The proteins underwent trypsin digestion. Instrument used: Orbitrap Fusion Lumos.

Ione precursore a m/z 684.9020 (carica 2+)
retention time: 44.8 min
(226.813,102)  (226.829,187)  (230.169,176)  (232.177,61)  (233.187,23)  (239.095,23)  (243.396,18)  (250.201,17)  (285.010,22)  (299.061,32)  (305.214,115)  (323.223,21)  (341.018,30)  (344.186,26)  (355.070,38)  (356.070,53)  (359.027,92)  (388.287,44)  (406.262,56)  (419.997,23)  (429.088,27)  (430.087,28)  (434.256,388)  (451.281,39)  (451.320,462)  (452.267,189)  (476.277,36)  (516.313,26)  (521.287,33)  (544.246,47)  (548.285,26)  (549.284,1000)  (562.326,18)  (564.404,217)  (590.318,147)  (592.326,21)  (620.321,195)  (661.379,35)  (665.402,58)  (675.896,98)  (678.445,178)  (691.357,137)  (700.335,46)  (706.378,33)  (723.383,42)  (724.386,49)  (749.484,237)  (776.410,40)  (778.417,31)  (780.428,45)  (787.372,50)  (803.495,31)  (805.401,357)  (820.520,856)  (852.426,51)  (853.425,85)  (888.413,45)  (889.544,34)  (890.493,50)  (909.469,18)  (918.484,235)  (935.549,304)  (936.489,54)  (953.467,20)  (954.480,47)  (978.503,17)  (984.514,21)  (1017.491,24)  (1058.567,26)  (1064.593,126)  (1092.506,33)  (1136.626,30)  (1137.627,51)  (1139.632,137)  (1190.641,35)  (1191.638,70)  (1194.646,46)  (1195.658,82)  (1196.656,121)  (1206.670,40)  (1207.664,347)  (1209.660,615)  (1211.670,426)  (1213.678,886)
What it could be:
1. [TMTpro]-EN[Deamidated]AANIK[TMTpro]	99%
PTMs: a TMTpro tag on the N-terminus, deamidation on N2 and a TMTpro tag on K7 | Bonds covered: 6 of 6 | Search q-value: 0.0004 | Measured neutral mass: 1367.789 Da | Residues whose order the peaks leave open: none
Peak annotations:
mz,ion
549.284,b(2)
820.520,y(5)
451.320,y(1)
434.256,b(1)
805.401,b(5)
935.549,y(6)
749.484,y(4)
918.484,b(6)
564.404,y(2)
620.321,b(3)
678.445,y(3)
691.357,b(4)
305.214,cleaved tag
675.896,prec-H2O²⁺
406.262,a(1)
890.493,a(6)
521.287,a(2)
803.495,y(5)-NH3
592.326,a(3)